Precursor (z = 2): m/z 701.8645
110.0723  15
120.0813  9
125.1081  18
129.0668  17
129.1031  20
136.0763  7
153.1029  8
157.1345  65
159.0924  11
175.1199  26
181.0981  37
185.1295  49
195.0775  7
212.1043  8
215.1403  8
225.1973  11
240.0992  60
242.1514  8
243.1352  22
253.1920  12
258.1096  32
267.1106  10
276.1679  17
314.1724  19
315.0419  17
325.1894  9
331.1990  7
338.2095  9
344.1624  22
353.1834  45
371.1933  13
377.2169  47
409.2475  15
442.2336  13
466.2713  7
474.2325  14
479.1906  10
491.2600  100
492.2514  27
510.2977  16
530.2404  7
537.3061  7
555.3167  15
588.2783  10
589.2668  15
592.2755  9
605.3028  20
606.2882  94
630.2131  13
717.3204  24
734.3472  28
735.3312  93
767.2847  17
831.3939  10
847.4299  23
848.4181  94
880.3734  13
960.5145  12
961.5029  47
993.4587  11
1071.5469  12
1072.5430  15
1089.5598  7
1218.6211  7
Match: ALEQLLEN(+0.98)NTTR (likely, 80%); ALEQLLENN(+0.98)TTR (unlikely, 20%)
Protein: Zinc finger FYVE domain-containing protein 1 (ZFYVE1, Q9HBF4)
Precursor neutral mass: 1401.714 Da
Ions assigned (best match): y4+ 491.2600, y5+ 606.2882, y7+ 848.4181, y6+ 735.3312, a2+ 157.1345, int(EQ-H2O) 240.0992, b2+ 185.1295, y8+ 961.5029, y3+ 377.2169, int(LEQ-H2O) 353.1834, int(EQ) 258.1096, y1+ 175.1199, y6-H2O+ 717.3204, int(LE) 243.1352, b3+ 314.1724, y2+ 276.1679, b5+ 555.3167, y9-NH3+ 1072.5430, y5-NH3+ 589.2668, y4-NH3+ 474.2325, int(LEQ) 371.1933, b4+ 442.2336, y9-H2O+ 1071.5469, y5-H2O+ 588.2783, y7-NH3+ 831.3939, int(QL) 242.1514, int(LE-CO) 215.1403, b5-H2O+ 537.3061, y9+ 1089.5598

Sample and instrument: The sample material stems from Homo sapiens. Enzyme: trypsin. Spectra were acquired by HCD fragmentation.